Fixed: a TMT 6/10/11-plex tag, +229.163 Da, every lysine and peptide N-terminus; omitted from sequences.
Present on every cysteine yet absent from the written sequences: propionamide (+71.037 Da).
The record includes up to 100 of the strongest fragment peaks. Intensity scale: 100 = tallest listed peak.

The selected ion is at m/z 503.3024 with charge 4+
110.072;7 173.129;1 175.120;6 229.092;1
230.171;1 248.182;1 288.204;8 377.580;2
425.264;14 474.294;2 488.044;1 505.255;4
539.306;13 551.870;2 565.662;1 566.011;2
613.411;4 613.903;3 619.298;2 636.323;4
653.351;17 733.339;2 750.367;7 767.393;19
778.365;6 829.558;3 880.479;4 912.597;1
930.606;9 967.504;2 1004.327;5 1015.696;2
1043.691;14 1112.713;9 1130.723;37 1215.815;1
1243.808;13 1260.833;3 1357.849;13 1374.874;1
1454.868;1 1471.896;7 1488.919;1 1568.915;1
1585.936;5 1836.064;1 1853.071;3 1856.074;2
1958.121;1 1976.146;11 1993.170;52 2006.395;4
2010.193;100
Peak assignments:
  175.120 y_1+
  288.204 y_2+
  425.264 y_3+
  539.306 y_4+
  653.351 y_5+
  767.393 y_6+
  880.479 y_7+
  967.504 y_8+
  829.558 b_3+
  930.606 b_4+
  1043.691 b_5+
  1130.723 b_6+
  1243.808 b_7+
  1357.849 b_8+
  1471.896 b_9+
  1585.936 b_10+
  636.323 y_5-NH3+
  750.367 y_6-NH3+
  912.597 b_4-H2O+
  1112.713 b_6-H2O+
  1454.868 b_9-NH3+
  1568.915 b_10-NH3+
  1015.696 a_5+
  1215.815 a_7+
  2010.193 p+
  229.092 int(NN)
  110.072 Imm-H
  230.171 whole tag
Candidate: KLETLSLNNNHLR
ID confidence: 99%
Chemical formula: C82[13C]8H154N24[15N]2O25; Monoisotopic mass: 2009.1788 Da; Error: +0.9 ppm; Share of listed intensity explained: 73%; Cleavages seen: 10 of 12; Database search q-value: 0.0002; Protein match: Leucine-rich repeat-containing protein 57 (Lrrc57, Q9D1G5); Protein positions: 86-98; Species: Mus musculus; Measured neutral mass: 2009.180 Da

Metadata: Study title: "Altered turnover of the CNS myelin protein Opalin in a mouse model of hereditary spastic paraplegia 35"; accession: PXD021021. The specimen is from Mus musculus. Experimental condition: material: brain myelin; mixed conditions: wild type and FA2H knockout at 6, 13 and 17 months. Protein cleavage by trypsin. Data acquired on LTQ Orbitrap Velos. Note that fragments of known charge are reported as if singly charged.